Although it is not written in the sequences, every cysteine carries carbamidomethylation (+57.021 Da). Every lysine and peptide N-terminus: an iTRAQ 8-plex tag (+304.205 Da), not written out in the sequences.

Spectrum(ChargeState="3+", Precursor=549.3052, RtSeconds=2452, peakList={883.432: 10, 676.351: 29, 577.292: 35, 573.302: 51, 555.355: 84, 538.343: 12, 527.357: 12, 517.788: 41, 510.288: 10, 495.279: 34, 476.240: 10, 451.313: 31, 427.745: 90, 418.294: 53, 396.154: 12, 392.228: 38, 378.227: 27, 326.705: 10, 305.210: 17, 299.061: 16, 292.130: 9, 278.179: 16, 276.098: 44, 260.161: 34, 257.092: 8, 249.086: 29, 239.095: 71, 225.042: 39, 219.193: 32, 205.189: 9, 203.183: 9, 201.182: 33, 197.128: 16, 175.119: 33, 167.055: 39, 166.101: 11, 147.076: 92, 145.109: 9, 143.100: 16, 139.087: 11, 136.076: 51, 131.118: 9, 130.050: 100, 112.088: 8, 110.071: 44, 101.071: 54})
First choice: IHPMAYQLQLQ (0.99)
Molecular formula: C68[13C]7H120N19[15N]O19S
Monoisotopic mass: 1644.8965 Da
Matched intensity: 52%
Bond coverage: 8 of 10
Measured neutral mass: 1644.894 Da
Fragment assignments: immonium Q = 101.071; immonium H = 110.071; y1-NH3 = 130.050; immonium Y = 136.076; y1 = 147.076; y2 = 260.161; b2++ = 278.179; YQ internal = 292.130; intact tag = 305.210; b3++ = 326.705; b4++ = 392.228; b1 = 418.294; b5++ = 427.745; a2 = 527.357; b2 = 555.355; b7++ = 573.302

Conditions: The proteins had been digested by trypsin. MS used: Q Exactive.